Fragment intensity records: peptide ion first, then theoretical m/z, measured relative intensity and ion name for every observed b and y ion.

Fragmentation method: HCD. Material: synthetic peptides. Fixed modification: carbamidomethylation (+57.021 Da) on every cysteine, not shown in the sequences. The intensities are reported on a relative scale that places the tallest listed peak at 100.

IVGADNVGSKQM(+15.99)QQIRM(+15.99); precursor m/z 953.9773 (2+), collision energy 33
166.053 12 y1
213.160 60 b2
270.181 67 b3
322.154 58 y2
341.218 17 b4
435.238 35 y3
456.245 40 b5
563.297 35 y4
570.288 44 b6
669.357 50 b7
691.356 31 y5
726.358 50 y12++
847.901 92 y15++
871.454 21 b16++
897.435 33 y16++
1069.564 25 b11
1181.577 25 y9
1238.598 100 y10
1337.666 21 y11

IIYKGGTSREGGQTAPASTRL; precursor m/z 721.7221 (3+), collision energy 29
227.175 19 b2
322.690 4 y6++
390.239 3 b3
575.355 2 b5
644.373 17 y6
674.354 1 b13++
715.410 3 y7
715.871 2 y14++
724.878 1 b14++
760.397 3 b15++
766.395 3 y15++
794.906 13 y16++
816.457 2 y8
823.416 100 y17++
887.464 30 y18++
887.958 23 b18++
968.995 51 y19++
1025.537 3 y20++

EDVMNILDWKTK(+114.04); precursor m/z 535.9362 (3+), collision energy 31
245.077 20 b2
261.156 15 y1
338.692 4 y4++
344.145 19 b3
362.203 30 y2
396.206 4 y5++
452.748 6 y6++
475.186 4 b4
490.298 26 y3
509.290 4 y7++
566.311 3 y8++
589.229 24 b5
631.832 3 y9++
676.378 53 y4
702.313 23 b6
791.405 100 y5
904.489 47 y6
1017.573 7 y7
1131.616 3 y8

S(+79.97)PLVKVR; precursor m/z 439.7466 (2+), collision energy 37
175.119 23 y1
274.187 8 y2
307.721 2 y5++
356.247 13 y6++
378.142 3 b3
402.282 27 y3
501.351 100 y4
614.435 28 y5
711.488 4 y6

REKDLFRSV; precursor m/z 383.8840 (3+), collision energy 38
118.086 3 y1
205.118 8 y2
265.140 38 b4++
286.151 49 b2
321.682 2 b5++
361.219 31 y3
414.246 32 b3
508.288 100 y4
529.273 48 b4
621.372 31 y5
642.357 1 b5
736.399 10 y6
789.425 1 b6

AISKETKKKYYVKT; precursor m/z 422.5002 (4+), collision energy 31
120.066 30 y1
185.128 15 b2
248.160 19 y2
347.229 3 y3
386.901 6 y9+++
401.229 3 y6++
465.276 5 y7++
472.613 7 y11+++
501.624 100 y12+++
510.292 6 y4
529.324 15 y8++
539.319 18 y13+++
579.848 6 y9++
644.369 24 y10++
670.882 2 b11++
673.356 8 y5
708.417 7 y11++
751.932 10 y12++
801.451 4 y6
1057.641 2 y8

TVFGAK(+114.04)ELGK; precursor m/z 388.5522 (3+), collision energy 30
147.113 44 y1
159.113 2 y3++
201.123 83 b2
204.134 91 y2
317.218 49 y3
344.703 6 y5++
348.192 2 b3
380.222 35 y6++
408.732 16 y7++
446.261 44 y4
482.267 42 y8++
688.399 34 y5
759.436 73 y6
816.457 100 y7
963.526 4 y8

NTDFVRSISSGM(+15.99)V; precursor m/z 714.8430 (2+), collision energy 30
118.086 15 y1
216.098 100 b2
265.122 61 y2
322.143 43 y3
331.125 36 b3
409.175 19 y4
478.193 29 b4
496.207 37 y5
582.786 19 b11++
733.363 24 b6
820.395 27 b7
852.424 50 y8
933.479 95 b8
951.493 36 y9
1020.511 61 b9
1098.561 43 y10
1107.543 32 b10
1164.564 88 b11
1213.588 64 y11
1311.600 21 b12

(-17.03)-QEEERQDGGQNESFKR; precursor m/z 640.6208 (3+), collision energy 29
175.119 32 y1
225.645 2 y3++
241.082 42 b2
269.161 21 y4++
303.214 12 y2
333.682 10 y5++
370.124 24 b3
390.704 36 y6++
449.680 4 b7++
450.282 24 y3
454.733 13 y7++
478.191 9 b8++
483.244 26 y8++
499.167 6 b4
506.702 13 b9++
511.754 81 y9++
537.314 100 y4
569.268 30 y10++
570.731 7 b10++
627.753 10 b11++
633.297 7 y11++
655.268 38 b5
666.357 59 y5
692.274 23 b12++
711.348 19 y12++
775.869 10 y13++
780.400 96 y6
783.327 42 b6
840.390 7 y14++
898.354 60 b7
908.458 8 y7
955.375 35 b8
965.480 9 y8
1012.397 45 b9
1022.501 4 y9
1137.528 5 y10
1140.455 32 b10
1254.498 11 b11
1383.541 5 b12
1470.573 2 b13

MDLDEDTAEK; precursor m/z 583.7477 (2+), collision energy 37
147.113 67 y1
247.075 100 b2
276.155 38 y2
347.193 27 y3
448.240 48 y4
563.267 31 y5
692.310 39 y6
807.337 76 y7
920.421 39 y8
1035.448 41 y9